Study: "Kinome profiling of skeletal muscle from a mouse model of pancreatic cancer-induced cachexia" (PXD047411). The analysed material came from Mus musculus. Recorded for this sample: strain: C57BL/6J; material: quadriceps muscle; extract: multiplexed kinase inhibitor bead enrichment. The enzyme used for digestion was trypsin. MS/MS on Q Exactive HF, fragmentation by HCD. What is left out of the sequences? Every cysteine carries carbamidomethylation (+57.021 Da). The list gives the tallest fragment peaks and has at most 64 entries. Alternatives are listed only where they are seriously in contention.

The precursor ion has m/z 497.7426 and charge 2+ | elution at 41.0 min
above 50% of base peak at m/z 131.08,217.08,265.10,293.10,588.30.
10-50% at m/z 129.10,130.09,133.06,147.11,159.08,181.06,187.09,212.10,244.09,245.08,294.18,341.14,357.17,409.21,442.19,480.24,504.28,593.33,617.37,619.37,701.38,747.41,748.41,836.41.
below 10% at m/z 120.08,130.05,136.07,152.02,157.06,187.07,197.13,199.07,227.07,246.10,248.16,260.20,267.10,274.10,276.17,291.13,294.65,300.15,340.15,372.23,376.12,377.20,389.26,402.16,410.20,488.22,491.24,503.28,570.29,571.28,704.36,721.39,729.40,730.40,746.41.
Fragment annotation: {"120.08": "F immonium", "129.10": "y1-H2O", "130.09": "y1-NH3", "131.08": "a2", "147.11": "y1", "159.08": "b2", "274.10": "b3", "276.17": "y2-H2O", "294.18": "y2", "300.15": "int. IAD", "357.17": "int. DQI", "402.16": "b4", "409.21": "y3", "480.24": "y4", "593.33": "y5", "704.36": "y6-NH3", "721.39": "y6", "836.41": "y7"}
ID: SADQIADFK
Conf.: 0.99
Modified residues: none; Formula: C43H67N11O16; Calculated monoisotopic mass: 993.4767 Da; Intensity explained: 33%; Bond coverage: 7 of 8; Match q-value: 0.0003; Measured neutral mass: 993.471 Da; Order not shown by the fragments: S1-A2